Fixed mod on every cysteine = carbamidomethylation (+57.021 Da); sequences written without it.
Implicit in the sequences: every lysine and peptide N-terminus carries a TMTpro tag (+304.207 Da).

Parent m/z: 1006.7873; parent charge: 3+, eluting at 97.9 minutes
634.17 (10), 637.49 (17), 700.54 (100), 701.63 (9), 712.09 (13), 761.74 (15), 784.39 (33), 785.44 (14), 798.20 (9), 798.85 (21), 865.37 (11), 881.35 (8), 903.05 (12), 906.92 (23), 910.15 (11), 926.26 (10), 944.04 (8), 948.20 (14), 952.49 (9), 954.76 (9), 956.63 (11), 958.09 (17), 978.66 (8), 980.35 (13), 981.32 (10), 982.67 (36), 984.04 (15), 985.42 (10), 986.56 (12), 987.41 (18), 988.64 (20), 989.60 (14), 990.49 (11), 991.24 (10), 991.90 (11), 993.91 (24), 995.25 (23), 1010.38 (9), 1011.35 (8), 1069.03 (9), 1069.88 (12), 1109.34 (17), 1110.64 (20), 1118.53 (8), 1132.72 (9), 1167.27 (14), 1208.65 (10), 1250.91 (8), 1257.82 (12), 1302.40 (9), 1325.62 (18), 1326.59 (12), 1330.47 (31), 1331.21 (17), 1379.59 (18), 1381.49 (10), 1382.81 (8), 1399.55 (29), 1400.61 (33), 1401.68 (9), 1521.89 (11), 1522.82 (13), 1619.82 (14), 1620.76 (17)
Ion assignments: 634.17 = y_5; 987.41 = y_8 +ESH; 1302.40 = y_11 +AED; 1399.55 = y_12 +P; 700.54 = y_12++; 798.85 = y_14++ +PV; 1069.88 = y_18++; 784.39 = b_4; 1619.82 = b_11; 1257.82 = b_19++; 1379.59 = b_21++ +QD; 1325.62 = b_9-H3PO4; 910.15 = b_14-H3PO4++; 1208.65 = b_19-H3PO4++; 1330.47 = b_21-H3PO4++; 785.44 = b_4 isotope; 1326.59 = b_9-H3PO4 isotope; 1620.76 = b_11 isotope
Suggested sequence: NAFFPEVFS[Phospho]PVPAEDESHEQDSR
Estimated probability: 99%
Modified residues: phosphorylation on S9
Chemical formula: C124[13C]7H190N31[15N]2O47P
Share of listed intensity explained: 39%
Protein match: Mitotic interactor and substrate of PLK1 (Misp, Q9D279)
Organism: Mus musculus
Measured neutral mass: 3017.340 Da
Order taken from the database: N1-F4, E6-S9, P10-V11, A13-D15, E16-H18, Q20-D21, S22-R23

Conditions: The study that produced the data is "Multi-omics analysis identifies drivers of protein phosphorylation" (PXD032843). Organism of origin: Mus musculus. Sample details: strain: Collaborative Cross strains (mixed in multiplex); material: kidney; treatment: fasted 6 hours; extract: Fe-NTA phosphopeptide enrichment; multiplexed samples: male and female mice of 58 Collaborative Cross strains plus pooled reference. Protease: trypsin. MS2 fragmentation method: CID. Fragment tolerance: 0.5 m/z.